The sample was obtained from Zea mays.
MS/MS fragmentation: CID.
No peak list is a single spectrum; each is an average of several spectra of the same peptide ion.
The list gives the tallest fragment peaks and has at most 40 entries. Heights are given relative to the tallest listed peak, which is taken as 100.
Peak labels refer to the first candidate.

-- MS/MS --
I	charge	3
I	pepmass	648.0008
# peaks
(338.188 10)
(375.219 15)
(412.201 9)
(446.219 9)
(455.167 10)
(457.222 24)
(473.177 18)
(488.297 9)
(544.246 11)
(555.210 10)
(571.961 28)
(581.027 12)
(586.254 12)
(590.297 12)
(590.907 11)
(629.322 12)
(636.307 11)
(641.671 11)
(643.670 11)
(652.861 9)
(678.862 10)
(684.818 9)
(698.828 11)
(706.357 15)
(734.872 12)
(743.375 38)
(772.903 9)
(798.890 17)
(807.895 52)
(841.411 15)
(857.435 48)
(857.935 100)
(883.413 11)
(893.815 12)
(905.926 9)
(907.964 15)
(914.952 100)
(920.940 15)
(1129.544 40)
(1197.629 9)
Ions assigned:
* 375.219 = y3
* 457.222 = b4
* 473.177 = internal-DVEE
* 488.297 = y4
* 571.961 = y14^3
* 586.254 = b5
* 629.322 = y10^2
* 678.862 = y11^2
* 706.357 = y6
* 734.872 = y12-NH3^2
* 743.375 = y12^2
* 798.890 = y13-H2O^2
* 807.895 = y13^2
* 857.435 = y14^2
* 905.926 = y15-H2O^2
* 914.952 = y15^2
* 1129.544 = y9
Putative IDs:
1. IDVEEVKPYYMSLIDK (99%)
Elemental formula: C89H140N18O28S; Calculated mass: 1940.9805 Da; Bonds covered: 10 of 15; Order not shown by the fragments: P8-Y10, M11-S12, I14-K16